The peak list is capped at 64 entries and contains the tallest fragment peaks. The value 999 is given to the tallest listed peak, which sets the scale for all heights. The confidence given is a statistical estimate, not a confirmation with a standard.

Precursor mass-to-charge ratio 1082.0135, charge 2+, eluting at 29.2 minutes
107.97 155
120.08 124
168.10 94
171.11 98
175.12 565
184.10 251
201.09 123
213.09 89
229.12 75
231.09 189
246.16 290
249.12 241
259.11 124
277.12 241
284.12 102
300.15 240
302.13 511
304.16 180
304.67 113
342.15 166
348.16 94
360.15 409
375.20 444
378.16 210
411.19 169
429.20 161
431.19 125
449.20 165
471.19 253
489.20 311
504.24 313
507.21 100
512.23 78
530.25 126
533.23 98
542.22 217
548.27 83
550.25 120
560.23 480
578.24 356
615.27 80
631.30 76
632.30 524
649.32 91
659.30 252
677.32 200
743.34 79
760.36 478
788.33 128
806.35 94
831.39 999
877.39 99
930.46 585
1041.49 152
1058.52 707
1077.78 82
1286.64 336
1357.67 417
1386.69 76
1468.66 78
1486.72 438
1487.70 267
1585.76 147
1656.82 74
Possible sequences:
1) EFTEAVEAK(+100.02)QVAQQEAER | 0.99
Mods: succinylation on K9; Chemical formula: C91H143N25O36; Bonds covered: 16 of 17; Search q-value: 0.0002; From protein: Prohibitin 1 (Phb1, P67778); Location: 178-195; Species: Mus musculus; Measured neutral mass: 2162.012 Da; Order not shown by the fragments: E1-F2
Matched peaks: 831.39 is y7; 1058.52 is y9; 930.46 is y8; 175.12 is y1; 632.30 is y5; 302.13 is int(TEA); 560.23 is b5-H2O; 760.36 is y6; 375.20 is y3; 1486.72 is y12; 1357.67 is y11; 360.15 is b3-H2O; 578.24 is b5; 1286.64 is y10; 504.24 is y4; 489.20 is b4-H2O; 659.30 is b6-H2O; 249.12 is a2; 277.12 is b2; 300.15 is int(AK(+100.02)); 378.16 is b3; 677.32 is b6; 304.16 is y2; 411.19 is int(EAK(+100.02)-H2O); 449.20 is int(FTEA); 429.20 is int(EAK(+100.02)); 1041.49 is y9-NH3; 1585.76 is y13; 788.33 is b7-H2O; 259.11 is b2-H2O; 120.08 is immonium F; 201.09 is int(EA); 550.25 is a5; 284.12 is int(TEA-H2O); 507.21 is b4; 877.39 is b8; 171.11 is int(AV); 806.35 is b7; 649.32 is a6; 615.27 is y5-NH3; 743.34 is y6-NH3; 229.12 is int(VE); 1656.82 is y14

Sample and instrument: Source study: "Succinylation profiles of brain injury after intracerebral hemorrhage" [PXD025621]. The sample analysed here came from Mus musculus. The sample: strain: C57BL/6; material: brain tissue; treatment: sham (saline injection); time: 3 days after surgery; extract: succinyllysine-enriched peptides. Digestion enzyme: trypsin. Fragmentation by HCD; spectra measured on Q Exactive HF.